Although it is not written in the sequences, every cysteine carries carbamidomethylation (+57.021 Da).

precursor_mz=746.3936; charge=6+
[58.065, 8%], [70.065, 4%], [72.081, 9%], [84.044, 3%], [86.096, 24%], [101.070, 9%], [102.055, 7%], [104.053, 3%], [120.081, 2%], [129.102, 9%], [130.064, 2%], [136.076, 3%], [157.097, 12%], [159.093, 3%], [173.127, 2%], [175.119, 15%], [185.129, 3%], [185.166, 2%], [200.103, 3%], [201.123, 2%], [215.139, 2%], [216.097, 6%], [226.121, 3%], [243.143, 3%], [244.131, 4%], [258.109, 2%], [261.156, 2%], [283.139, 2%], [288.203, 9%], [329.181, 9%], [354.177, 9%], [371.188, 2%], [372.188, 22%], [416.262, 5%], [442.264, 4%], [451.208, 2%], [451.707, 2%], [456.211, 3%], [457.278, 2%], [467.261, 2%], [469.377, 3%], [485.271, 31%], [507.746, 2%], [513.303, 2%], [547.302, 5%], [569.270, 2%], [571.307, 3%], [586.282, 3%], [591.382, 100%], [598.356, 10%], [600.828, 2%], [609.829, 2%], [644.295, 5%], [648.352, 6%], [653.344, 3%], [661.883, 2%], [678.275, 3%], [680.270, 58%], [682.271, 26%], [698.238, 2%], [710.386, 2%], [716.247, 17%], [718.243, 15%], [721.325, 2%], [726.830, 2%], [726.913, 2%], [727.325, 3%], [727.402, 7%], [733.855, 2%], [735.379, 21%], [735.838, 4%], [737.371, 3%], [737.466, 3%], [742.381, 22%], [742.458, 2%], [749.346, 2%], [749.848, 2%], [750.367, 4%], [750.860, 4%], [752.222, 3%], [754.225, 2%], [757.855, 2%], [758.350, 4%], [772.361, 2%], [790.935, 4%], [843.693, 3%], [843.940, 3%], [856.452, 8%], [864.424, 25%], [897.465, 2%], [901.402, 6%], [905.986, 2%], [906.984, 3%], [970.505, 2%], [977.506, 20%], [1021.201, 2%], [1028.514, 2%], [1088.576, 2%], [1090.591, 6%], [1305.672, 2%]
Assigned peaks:
P immonium 70.065
V immonium 72.081
E-H2O immonium 84.044
L/I immonium 86.096
a1 101.070
E immonium 102.055
M immonium 104.053
W immonium 159.093
y1 175.119
b2 258.109
b3 371.188
y4 569.270
y14(3+) 571.307
b5 586.282
y11(2+) 661.883
b6 772.361
y13(2+) 790.935
y14(2+) 856.452
y15-NH3(2+) 897.465
b7 901.402
y15(2+) 905.986
y16(2+) 970.505
Likeliest peptide: QELTNWEIAQTVLVALHSSSPTQEVMEEATLIVKKHCPR
Assignment confidence: fairly high, 90%
Modifications: only the fixed ones
Formula: C195H318N54O62S2
Calculated mass: 4472.2832 Da
Mass error: +7.8 ppm
Matched intensity: 16%
Bonds covered: 12 of 38
Measured neutral mass: 4472.318 Da

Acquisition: Digestion enzyme: trypsin. Fragmentation by CID.